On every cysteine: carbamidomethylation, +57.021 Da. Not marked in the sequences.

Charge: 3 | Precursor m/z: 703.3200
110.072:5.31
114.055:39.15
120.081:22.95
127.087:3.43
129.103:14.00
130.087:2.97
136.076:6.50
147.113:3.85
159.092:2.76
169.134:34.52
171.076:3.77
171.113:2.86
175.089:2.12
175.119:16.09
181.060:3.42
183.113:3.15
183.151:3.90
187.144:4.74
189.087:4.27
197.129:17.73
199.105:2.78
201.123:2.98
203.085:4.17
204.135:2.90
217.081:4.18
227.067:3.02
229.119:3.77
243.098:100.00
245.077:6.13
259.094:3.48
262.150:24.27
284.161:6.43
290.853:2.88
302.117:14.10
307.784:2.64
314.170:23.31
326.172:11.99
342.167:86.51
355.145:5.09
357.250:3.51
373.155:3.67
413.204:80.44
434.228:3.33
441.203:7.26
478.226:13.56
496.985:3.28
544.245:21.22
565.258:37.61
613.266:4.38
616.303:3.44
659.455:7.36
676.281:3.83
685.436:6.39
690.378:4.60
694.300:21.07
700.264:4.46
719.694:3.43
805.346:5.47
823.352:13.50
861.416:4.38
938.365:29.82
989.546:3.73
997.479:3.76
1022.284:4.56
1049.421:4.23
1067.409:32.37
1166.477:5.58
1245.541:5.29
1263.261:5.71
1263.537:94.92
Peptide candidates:
- (+43.01)-AQVAMSTLPVEDEESSESR, 0.99
Mods: carbamylation on the N-terminus
Elemental formula: C84H138N24O37S
Calculated mass: 2106.9375 Da
Cleavages seen: 10 of 18
From protein: General transcription factor II-I (GTF2I, P78347)
Location: 2-20
Measured neutral mass: 2106.938 Da
Explained peaks:
y11+ 1263.537
y5+ 565.258
y9+ 1067.409
y8+ 938.365
y2+ 262.150
y6+ 694.300
y1+ 175.119
y4+ 478.226
y7+ 823.352
internal-PVE 326.172
y10+ 1166.477
y11-H2O+ 1245.541
y6-H2O+ 676.281

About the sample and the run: This one is from Homo sapiens. Recorded for this sample: strain: HEK293T; material: cells; method: Q Exactive, data-dependent MS/MS. Proteins were subjected to digestion with trypsin. Which fragmentation method? HCD.